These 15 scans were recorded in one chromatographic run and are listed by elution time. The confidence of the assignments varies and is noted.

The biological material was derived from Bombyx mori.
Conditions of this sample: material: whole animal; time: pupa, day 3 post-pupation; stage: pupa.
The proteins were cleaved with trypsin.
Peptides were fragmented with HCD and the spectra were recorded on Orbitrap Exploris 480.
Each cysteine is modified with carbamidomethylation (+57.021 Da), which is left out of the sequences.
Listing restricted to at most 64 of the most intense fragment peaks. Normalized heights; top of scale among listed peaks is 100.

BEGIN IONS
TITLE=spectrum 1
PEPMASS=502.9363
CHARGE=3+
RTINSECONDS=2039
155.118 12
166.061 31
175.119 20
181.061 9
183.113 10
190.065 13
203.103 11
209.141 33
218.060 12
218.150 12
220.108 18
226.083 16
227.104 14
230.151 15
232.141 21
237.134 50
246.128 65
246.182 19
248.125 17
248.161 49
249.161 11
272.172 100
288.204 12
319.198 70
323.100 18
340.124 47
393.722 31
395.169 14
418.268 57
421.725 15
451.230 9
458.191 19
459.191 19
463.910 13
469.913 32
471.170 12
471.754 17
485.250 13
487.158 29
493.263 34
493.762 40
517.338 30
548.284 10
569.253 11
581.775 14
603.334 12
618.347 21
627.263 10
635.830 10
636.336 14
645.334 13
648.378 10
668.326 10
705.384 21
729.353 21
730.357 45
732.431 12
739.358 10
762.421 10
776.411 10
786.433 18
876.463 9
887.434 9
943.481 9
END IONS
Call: VHVDITHSEDKVK (0.90)
Modifications: none | Chemical formula: C65H107N19O22 | Order not shown by the fragments: V3-D4, E9-K11, V12-K13
Fragment ions: 209.141 a2 | 237.134 b2 | 246.182 y2 | 421.725 y7^2+ | 451.230 b4 | 469.913 y12^3+ | 618.347 y5 | 635.830 y11^2+ | 636.336 y11^2+ isotope | 705.384 y6 | 943.481 y8
Probable second peptide in the scan: QNNMVVATK/2 at m/z 502.76, with 248.161 y2 | 319.198 y3 | 418.268 y4 | 517.338 y5 | 648.378 y6 | 762.421 y7 | 876.463 y8

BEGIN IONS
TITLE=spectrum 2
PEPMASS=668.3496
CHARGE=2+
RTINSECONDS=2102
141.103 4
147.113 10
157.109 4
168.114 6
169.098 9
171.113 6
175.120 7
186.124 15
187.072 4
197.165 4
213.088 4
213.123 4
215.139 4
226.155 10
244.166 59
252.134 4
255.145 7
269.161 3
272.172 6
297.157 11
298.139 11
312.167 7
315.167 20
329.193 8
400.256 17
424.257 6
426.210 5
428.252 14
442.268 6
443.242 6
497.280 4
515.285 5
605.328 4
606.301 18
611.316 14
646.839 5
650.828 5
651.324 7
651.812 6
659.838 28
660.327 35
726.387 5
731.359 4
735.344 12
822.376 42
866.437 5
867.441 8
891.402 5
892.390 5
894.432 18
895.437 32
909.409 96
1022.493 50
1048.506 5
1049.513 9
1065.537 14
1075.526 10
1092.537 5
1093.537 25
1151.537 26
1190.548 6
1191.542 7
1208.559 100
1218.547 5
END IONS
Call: RPLEDGPEPTPK (0.90)
Modifications: none | Chemical formula: C58H94N16O20 | Order not shown by the fragments: R1-D5, G6-E8, P9-T10
Fragment ions: 147.113 y1 | 226.155 y2-18 | 244.166 y2 | 424.257 y4-18 | 442.268 y4 | 611.316 b5 | 659.838 parent-17^2+ | 866.437 a8 | 894.432 b8 | 1092.537 b10
Probable second peptide in the scan: KGELSSEYNGPR/2 at m/z 668.83, with 175.120 y1 | 186.124 b2 | 272.172 y2 | 315.167 b3 | 329.193 y3 | 428.252 b4 | 515.285 b5 | 606.301 y5 | 731.359 b7 | 735.344 y6 | 822.376 y7 | 909.409 y8 | 1022.493 y9 | 1151.537 y10 | 1208.559 y11

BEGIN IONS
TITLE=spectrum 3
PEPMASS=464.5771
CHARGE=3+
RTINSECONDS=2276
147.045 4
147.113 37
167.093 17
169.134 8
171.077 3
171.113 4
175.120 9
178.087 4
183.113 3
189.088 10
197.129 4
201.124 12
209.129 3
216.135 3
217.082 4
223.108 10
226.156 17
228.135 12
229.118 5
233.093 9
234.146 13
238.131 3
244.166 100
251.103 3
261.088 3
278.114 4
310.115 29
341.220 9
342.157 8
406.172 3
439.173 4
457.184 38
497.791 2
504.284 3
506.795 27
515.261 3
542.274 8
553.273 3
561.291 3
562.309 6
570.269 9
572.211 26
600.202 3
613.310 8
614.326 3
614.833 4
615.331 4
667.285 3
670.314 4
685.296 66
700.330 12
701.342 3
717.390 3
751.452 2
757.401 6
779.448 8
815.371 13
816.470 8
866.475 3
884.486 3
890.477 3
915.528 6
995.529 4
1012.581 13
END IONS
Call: YSEPVVRPTESK (0.99)
Modifications: none | Chemical formula: C61H98N16O21 | Order not shown by the fragments: P8-E10
Fragment ions: 147.113 y1 | 216.135 y2-18 | 223.108 a2 | 233.093 b2-18 | 234.146 y2 | 251.103 b2 | 497.791 y9-18^2+ | 506.795 y9^2+ | 561.291 y5 | 562.309 y10-18^2+ | 614.833 y11^2+ | 615.331 y11^2+ isotope | 717.390 y6 | 915.528 y8 | 1012.581 y9

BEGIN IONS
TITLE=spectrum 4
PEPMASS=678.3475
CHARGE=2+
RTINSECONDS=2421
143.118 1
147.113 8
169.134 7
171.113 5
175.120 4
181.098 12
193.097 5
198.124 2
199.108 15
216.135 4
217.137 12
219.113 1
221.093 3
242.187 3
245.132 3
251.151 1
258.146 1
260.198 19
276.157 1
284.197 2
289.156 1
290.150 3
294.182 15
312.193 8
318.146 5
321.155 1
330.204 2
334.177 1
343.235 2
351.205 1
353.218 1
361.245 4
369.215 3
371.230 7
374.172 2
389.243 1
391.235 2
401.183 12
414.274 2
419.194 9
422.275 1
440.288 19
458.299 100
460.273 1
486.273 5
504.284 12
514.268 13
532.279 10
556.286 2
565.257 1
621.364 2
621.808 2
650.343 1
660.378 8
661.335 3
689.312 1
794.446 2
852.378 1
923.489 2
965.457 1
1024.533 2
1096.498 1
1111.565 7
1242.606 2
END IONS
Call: IMSTEDKQYLK (0.99)
Modifications: none | Chemical formula: C59H98N14O20S | Order not shown by the fragments: D6-Y9
Fragment ions: 147.113 y1 | 217.137 a2 | 242.187 y2-18 | 245.132 b2 | 260.198 y2 | 556.286 y9^2+ | 621.808 y10^2+ | 794.446 y6 | 923.489 y7 | 1024.533 y8 | 1096.498 b9 | 1111.565 y9 | 1242.606 y10

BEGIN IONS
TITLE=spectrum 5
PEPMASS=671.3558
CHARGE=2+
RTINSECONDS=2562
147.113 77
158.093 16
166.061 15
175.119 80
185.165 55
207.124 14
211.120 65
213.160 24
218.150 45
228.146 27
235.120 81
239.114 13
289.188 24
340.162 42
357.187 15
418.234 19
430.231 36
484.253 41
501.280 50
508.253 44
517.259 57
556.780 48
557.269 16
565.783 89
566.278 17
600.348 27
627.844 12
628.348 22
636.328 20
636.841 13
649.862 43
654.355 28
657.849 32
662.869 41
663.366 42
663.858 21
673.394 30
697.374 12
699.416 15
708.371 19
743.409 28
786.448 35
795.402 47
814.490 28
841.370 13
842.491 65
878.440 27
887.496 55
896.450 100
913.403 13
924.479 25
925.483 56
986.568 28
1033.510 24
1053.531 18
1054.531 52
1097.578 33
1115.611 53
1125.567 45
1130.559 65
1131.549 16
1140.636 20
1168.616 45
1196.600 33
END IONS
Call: IVPRDDLDEAAK (0.90)
Modifications: none | Chemical formula: C57H96N16O21 | Order not shown by the fragments: I1-V2, P3-D8
Fragment ions: 147.113 y1 | 185.165 a2 | 213.160 b2 | 218.150 y2 | 289.188 y3 | 418.234 y4 | 924.479 b8 | 1053.531 b9
Probable second peptide in the scan: AREVTSVVPTGAR/2 at m/z 671.88, with 175.119 y1 | 228.146 b2 | 357.187 b3 | 501.280 y5 | 600.348 y6 | 699.416 y7 | 743.409 b7 | 786.448 y8 | 887.496 y9 | 986.568 y10 | 1115.611 y11

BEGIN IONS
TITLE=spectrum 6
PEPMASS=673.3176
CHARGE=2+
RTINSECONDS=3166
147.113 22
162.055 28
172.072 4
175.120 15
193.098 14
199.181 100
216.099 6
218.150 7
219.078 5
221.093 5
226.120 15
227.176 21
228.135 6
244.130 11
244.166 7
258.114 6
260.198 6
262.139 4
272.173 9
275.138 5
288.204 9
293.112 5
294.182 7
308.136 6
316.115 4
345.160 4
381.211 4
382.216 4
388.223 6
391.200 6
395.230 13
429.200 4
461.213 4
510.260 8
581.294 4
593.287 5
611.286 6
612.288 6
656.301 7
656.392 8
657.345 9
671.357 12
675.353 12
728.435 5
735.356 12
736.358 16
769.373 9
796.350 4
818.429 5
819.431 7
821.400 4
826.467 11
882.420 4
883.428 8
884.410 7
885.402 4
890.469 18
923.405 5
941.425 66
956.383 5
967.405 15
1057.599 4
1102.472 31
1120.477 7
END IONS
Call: GYDKFPICM(+15.99)AK (0.90)
Modifications: oxidation on M9 | Chemical formula: C60H92N14O17S2 | Order not shown by the fragments: G1-Y2, D3-K4, P6-M9
Fragment ions: 147.113 y1 | 193.098 a2 | 218.150 y2 | 221.093 b2 | 611.286 b5 | 671.357 y6-64 | 735.356 y6 | 818.429 y7-64 | 882.420 y7

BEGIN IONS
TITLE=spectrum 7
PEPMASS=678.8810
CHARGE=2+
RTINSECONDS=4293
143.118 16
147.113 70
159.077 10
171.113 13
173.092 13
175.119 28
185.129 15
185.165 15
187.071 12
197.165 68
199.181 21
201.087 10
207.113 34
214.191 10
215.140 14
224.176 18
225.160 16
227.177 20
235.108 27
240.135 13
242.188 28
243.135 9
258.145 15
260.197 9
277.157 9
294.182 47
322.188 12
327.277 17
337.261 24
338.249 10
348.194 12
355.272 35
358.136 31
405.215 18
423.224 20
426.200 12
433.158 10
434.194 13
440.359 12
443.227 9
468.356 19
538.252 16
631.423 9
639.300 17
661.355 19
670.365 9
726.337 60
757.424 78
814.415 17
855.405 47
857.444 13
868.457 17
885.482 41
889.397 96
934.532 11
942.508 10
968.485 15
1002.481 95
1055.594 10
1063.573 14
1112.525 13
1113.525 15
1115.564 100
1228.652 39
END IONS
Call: KLILYSTDEFK (0.90)
Modifications: none | Chemical formula: C64H101N13O19 | Order not shown by the fragments: none
Fragment ions: 147.113 y1 | 199.181 int. LI-28 | 214.191 a2 | 224.176 b2-18 | 225.160 b2-17 | 227.177 int. LI | 242.188 b2 | 277.157 y2-17 | 294.182 y2 | 327.277 a3 | 337.261 b3-18 | 338.249 b3-17 | 355.272 b3 | 405.215 y3-18 | 423.224 y3 | 433.158 int. STDE | 440.359 a4 | 468.356 b4 | 538.252 y4 | 631.423 b5 | 639.300 y5 | 670.365 parent-17^2+ | 726.337 y6 | 889.397 y7 | 934.532 b8 | 1002.481 y8 | 1063.573 b9 | 1115.564 y9 | 1228.652 y10
Probable second peptide in the scan: DANGIQPLIGSDR/2 at m/z 678.35, with 175.119 y1 | 187.071 b2 | 358.136 b4 | 757.424 y7 | 885.482 y8 | 1055.594 y10

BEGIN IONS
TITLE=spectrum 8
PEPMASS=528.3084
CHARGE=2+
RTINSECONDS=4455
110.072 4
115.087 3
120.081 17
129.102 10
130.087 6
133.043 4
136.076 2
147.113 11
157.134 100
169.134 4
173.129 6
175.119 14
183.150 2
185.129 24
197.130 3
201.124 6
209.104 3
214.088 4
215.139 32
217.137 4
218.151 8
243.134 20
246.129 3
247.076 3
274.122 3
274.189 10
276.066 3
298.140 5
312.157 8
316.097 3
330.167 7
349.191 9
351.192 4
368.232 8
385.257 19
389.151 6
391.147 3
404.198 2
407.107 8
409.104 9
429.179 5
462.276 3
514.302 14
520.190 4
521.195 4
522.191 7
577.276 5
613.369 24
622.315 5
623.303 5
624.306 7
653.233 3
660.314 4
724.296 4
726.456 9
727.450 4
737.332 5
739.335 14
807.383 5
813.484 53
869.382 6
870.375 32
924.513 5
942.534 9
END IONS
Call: LESLVEPLR (0.99)
Modifications: none | Chemical formula: C47H82N12O15 | Order not shown by the fragments: P7-L8
Fragment ions: 175.119 y1 | 215.139 a2 | 243.134 b2 | 312.157 b3-18 | 330.167 b3 | 368.232 y3-17 | 385.257 y3 | 514.302 y4 | 613.369 y5 | 726.456 y6 | 813.484 y7 | 924.513 y8-18 | 942.534 y8

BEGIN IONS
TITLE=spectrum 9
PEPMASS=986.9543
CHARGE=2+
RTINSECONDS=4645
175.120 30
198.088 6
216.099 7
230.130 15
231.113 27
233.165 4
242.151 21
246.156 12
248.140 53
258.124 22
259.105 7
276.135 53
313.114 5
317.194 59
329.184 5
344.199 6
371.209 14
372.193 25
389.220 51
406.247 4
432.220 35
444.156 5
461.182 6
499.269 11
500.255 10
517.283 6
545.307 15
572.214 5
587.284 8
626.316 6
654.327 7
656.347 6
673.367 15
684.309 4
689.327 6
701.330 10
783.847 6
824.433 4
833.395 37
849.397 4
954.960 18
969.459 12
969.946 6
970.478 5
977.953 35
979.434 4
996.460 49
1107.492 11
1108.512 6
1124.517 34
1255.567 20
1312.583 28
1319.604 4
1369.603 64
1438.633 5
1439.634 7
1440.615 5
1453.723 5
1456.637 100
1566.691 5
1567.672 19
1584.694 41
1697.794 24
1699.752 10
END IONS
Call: QFLQSGGMQYCQIDAAR (0.99)
Modifications: only the fixed ones | Chemical formula: C83H129N25O27S2 | Order not shown by the fragments: Q1-F2
Fragment ions: 175.120 y1 | 198.088 int. QS-18 | 216.099 int. QS | 242.151 int. LQ | 246.156 y2 | 248.140 a2 | 258.124 b2-18 | 276.135 b2 | 317.194 y3 | 329.184 int. LQS | 371.209 b3-18 | 372.193 b3-17 | 389.220 b3 | 432.220 y4 | 499.269 b4-18 | 500.255 b4-17 | 517.283 b4 | 545.307 y5 | 587.284 b5-17 | 673.367 y6 | 701.330 b7-17 | 783.847 y14-18^2+ | 833.395 y7 | 849.397 b8 | 977.953 parent-18^2+ | 979.434 y8-17 | 996.460 y8 | 1107.492 y9-17 | 1124.517 y9 | 1255.567 y10 | 1312.583 y11 | 1369.603 y12 | 1438.633 y13-18 | 1439.634 y13-18 isotope | 1456.637 y13 | 1566.691 y14-18 | 1567.672 y14-17 | 1584.694 y14 | 1697.794 y15

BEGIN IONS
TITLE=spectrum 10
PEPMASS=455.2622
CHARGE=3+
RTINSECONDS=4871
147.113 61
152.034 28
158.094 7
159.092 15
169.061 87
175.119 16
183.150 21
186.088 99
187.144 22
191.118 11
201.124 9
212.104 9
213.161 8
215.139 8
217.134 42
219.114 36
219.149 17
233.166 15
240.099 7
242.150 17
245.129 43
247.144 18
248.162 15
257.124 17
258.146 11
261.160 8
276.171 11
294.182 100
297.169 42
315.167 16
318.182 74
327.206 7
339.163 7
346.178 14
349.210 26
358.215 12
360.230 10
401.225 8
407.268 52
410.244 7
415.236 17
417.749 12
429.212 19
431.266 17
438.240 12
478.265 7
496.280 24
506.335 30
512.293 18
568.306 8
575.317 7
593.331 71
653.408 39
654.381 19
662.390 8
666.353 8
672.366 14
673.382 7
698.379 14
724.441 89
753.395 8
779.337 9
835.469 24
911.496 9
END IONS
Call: EKPFLGVPFTTK (0.90)
Modifications: none | Chemical formula: C66H102N14O17 | Order not shown by the fragments: E1-K2, P3-G6
Fragment ions: 147.113 y1 | 248.162 y2 | 258.146 b2 | 297.169 y5^2+ | 327.206 a3 | 349.210 y3 | 478.265 y4-18 | 496.280 y4 | 575.317 y5-18 | 593.331 y5 | 672.366 b6

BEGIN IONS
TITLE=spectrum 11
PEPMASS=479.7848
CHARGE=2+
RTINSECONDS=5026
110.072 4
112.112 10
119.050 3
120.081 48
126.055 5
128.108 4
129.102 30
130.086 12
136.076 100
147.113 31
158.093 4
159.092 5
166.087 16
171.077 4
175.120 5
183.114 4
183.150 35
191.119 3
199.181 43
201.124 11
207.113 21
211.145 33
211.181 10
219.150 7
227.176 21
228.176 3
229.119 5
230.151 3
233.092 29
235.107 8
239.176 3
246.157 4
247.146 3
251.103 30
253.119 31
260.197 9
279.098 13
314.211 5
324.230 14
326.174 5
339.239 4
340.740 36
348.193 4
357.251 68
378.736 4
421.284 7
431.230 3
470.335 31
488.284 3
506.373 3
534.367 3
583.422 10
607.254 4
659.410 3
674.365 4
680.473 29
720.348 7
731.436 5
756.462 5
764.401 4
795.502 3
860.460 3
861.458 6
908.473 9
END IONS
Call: YDPILPLK (0.99)
Modifications: none | Chemical formula: C47H75N9O12 | Order not shown by the fragments: none
Fragment ions: 129.102 y1-18 | 130.086 y1-17 | 136.076 immonium Y | 147.113 y1 | 183.150 int. PI-28 | 199.181 int. IL-28 | 211.145 int. PI | 227.176 int. IL | 251.103 a2 | 260.197 y2 | 279.098 b2 | 324.230 int. PIL | 326.174 int. DPI | 339.239 y3-18 | 340.740 y6^2+ | 357.251 y3 | 421.284 int. PILP | 470.335 y4 | 534.367 int. PILPL | 583.422 y5 | 680.473 y6 | 795.502 y7

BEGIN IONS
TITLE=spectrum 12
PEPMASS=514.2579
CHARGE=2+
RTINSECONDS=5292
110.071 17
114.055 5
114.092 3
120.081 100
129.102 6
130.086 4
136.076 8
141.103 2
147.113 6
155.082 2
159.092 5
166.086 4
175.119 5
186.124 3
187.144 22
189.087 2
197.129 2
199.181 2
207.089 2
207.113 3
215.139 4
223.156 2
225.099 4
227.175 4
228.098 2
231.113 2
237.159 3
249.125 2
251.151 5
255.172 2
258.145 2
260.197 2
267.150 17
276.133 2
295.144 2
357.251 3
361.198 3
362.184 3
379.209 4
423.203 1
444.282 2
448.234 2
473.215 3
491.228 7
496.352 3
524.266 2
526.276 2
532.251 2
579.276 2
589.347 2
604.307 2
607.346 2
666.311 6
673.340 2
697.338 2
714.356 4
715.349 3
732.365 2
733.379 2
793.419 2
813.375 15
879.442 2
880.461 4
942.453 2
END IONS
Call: TIFSLMCR (0.95)
Modifications: only the fixed ones | Chemical formula: C44H74N12O12S2 | Order not shown by the fragments: T1-I2, L5-C7
Fragment ions: 120.081 immonium F | 175.119 y1 | 187.144 a2 | 197.129 b2-18 | 215.139 b2 | 579.276 y4 | 666.311 y5 | 813.375 y6

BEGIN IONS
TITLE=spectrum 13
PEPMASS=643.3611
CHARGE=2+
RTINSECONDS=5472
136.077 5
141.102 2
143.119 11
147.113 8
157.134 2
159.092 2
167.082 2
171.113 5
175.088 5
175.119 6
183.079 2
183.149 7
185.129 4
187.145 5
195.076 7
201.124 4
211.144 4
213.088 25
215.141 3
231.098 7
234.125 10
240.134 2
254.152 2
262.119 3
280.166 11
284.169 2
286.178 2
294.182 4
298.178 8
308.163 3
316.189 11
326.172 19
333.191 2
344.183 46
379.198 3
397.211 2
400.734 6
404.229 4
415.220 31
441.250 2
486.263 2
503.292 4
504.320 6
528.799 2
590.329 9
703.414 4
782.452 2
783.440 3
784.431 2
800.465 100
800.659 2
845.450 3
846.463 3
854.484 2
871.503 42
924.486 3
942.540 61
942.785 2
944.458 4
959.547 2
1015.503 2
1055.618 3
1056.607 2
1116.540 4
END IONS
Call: (+42.01)-STIAAPLSVAGTR (0.99)
Modifications: acetylation on the N-terminus | Chemical formula: C55H96N16O19 | Order not shown by the fragments: S1-T2, G11-T12
Fragment ions: 143.119 int. VA-28 | 157.134 int. IA-28 | 171.113 int. VA | 175.119 y1 | 183.149 int. PL-28 | 185.129 int. IA | 187.145 int. TI-28 | 201.124 int. LS | 211.144 int. PL | 213.088 b2-18 | 215.141 int. TI | 231.098 b2 | 240.134 int. AAP | 280.166 int. PLS-18 | 286.178 int. TIA | 298.178 int. PLS | 316.189 a3 | 326.172 b3-18 | 333.191 y3 | 344.183 b3 | 397.211 b4-18 | 400.734 y8^2+ | 404.229 y4 | 415.220 b4 | 486.263 b5 | 503.292 y5 | 590.329 y6 | 703.414 y7 | 782.452 y8-18 | 783.440 b8 | 800.465 y8 | 854.484 y9-17 | 871.503 y9 | 942.540 y10 | 1055.618 y11

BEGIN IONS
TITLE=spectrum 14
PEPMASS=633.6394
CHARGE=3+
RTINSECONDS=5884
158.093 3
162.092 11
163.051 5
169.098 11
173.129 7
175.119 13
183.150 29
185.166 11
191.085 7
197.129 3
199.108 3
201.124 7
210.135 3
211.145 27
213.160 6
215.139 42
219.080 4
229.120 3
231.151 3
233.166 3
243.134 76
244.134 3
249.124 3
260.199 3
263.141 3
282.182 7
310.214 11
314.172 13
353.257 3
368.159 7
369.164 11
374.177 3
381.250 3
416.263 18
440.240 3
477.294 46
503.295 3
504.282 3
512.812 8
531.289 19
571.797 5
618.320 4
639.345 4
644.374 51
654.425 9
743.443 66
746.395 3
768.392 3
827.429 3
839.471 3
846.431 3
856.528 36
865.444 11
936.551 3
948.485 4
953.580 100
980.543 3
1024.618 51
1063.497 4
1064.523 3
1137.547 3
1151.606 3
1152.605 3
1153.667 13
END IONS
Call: SMVEFNKDAMELLESR (0.90)
Modifications: none | Chemical formula: C80H131N21O28S2 | Order not shown by the fragments: S1-M2, V3-K7, A9-M10, E11-L12, L13-S15
Fragment ions: 158.093 y1-17 | 175.119 y1 | 191.085 a2 | 219.080 b2 | 504.282 y4 | 746.395 y6 | 948.485 y8 | 1063.497 y9
Probable second peptide in the scan: IEAPLVLDQLR/2 at m/z 633.88, with 243.134 b2 | 314.172 b3 | 416.263 y3 | 531.289 y4 | 644.374 y5 | 743.443 y6 | 856.528 y7 | 953.580 y8 | 1024.618 y9 | 1153.667 y10

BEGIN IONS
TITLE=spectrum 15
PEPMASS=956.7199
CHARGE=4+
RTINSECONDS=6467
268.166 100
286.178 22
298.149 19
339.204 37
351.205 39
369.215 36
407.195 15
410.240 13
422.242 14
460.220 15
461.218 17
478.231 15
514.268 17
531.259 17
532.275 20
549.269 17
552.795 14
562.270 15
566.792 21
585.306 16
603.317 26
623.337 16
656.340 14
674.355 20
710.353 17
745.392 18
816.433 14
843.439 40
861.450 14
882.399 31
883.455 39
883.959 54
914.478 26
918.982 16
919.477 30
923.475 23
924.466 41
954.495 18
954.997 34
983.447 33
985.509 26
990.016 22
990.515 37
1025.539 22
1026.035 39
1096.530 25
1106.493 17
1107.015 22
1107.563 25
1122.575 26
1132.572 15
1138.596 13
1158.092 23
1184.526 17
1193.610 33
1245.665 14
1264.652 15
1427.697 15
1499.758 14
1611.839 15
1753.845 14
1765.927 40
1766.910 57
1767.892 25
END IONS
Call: ILNTERNQYLVLGVGTNWNGDHMAFGVNSVDSFR (0.60)
Fragment ions: 566.792 b9^2+ | 623.337 b10^2+ | 710.353 y6 | 923.475 y8 | 1132.572 b9 | 1245.665 b10